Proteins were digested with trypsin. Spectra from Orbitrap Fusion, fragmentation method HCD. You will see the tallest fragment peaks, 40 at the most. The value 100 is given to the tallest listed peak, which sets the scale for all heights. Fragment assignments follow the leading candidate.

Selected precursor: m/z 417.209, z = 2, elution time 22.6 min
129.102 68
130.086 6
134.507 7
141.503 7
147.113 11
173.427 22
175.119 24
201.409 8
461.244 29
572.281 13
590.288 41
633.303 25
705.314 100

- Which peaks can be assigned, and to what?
  705.31 y6; 590.29 y5; 461.24 y4; 175.12 y1; 572.28 y5-H2O

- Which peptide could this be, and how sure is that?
  KDETNAR, 99%